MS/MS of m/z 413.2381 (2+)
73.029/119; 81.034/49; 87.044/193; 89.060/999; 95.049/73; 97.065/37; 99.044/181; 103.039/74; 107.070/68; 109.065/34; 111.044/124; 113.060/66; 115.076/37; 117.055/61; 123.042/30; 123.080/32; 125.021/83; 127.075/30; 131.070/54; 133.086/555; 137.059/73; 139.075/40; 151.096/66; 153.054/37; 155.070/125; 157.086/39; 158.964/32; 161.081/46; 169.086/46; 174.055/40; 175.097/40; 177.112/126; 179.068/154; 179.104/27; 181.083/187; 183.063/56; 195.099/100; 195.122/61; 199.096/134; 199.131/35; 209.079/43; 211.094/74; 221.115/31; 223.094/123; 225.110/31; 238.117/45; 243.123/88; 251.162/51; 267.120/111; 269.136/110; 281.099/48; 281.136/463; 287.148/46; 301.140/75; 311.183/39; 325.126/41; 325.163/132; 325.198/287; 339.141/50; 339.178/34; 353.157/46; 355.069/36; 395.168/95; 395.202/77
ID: no confident match
Precursor neutral mass: 824.462 Da

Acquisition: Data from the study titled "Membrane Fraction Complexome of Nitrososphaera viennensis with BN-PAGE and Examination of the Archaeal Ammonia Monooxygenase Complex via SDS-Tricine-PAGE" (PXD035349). This one is from Nitrososphaera viennensis EN76. The sample: strain: EN76; material: membrane fraction; medium: freshwater medium with ammonium chloride and pyruvate; setting: continuous bioreactor culture; extract: n-dodecyl-beta-D-maltoside solubilised membrane proteins, gel bands. The enzyme used for digestion was trypsin. The spectra were recorded on Q Exactive HF. Fragment peaks have been charge-reduced to 1+ wherever their charge could be determined.